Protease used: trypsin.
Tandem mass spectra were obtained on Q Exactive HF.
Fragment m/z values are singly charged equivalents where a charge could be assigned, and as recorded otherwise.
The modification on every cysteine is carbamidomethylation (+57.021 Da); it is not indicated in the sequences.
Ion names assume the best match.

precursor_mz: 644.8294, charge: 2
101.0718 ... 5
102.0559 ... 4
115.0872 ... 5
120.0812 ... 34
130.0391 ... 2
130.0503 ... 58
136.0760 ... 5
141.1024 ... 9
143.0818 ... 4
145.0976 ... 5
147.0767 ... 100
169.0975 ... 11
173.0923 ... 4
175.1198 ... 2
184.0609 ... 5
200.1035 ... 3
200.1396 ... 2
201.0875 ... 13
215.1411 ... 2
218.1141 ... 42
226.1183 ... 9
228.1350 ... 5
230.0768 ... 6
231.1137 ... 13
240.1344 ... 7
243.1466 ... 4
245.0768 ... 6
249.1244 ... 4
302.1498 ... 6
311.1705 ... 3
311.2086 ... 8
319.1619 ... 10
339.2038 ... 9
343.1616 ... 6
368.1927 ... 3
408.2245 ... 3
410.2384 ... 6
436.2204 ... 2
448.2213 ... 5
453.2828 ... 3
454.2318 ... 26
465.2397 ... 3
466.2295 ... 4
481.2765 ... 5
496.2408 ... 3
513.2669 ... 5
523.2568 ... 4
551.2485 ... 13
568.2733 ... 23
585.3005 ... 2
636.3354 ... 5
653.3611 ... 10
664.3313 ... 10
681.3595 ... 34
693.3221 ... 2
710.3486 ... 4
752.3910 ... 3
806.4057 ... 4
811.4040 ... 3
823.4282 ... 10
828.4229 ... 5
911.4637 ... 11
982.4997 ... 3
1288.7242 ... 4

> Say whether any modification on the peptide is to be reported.
No, none.

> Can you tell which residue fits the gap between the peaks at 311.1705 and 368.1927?
Taking the difference yields 57.0222, in agreement with glycine (G), residue mass 57.0215.

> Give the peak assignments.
[(101.0718, "imm. Q"), (115.0872, "a2"), (120.0812, "imm. F"), (130.0503, "y1-NH3"), (141.1024, "int AP-CO"), (143.0818, "b2"), (145.0976, "int TA-CO"), (147.0767, "y1"), (169.0975, "int AP"), (173.0923, "int TA"), (200.1035, "y2-H2O"), (200.1396, "int NI-CO"), (201.0875, "y2-NH3"), (218.1141, "y2"), (226.1183, "int PAG"), (228.1350, "int NI"), (230.0768, "int DN"), (231.1137, "int FT-H2O"), (240.1344, "b3"), (249.1244, "int FT"), (311.1705, "b4"), (319.1619, "y3"), (339.2038, "int PAGL"), (343.1616, "int LDN"), (368.1927, "b5"), (448.2213, "y4-H2O"), (453.2828, "a6"), (454.2318, "int PAGLD"), (466.2295, "y4"), (481.2765, "b6"), (568.2733, "int PAGLDN"), (693.3221, "b8-NH3"), (710.3486, "b8"), (806.4057, "b9-NH3"), (823.4282, "b9")]

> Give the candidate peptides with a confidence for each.
- AAPAGLDNIFTAQ (confidence 0.99)

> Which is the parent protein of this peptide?
4-aminobutyrate aminotransferase (BJF96_g9582, A0A2J8CPC2), residues 113 to 125.